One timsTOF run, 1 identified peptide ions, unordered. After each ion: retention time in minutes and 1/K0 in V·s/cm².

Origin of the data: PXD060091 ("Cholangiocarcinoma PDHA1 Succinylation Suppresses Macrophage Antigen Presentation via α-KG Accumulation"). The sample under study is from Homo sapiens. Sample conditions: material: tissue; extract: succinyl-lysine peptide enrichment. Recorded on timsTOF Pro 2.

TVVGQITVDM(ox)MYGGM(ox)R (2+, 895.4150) RT 37.4 min; 1/K0 = 1.096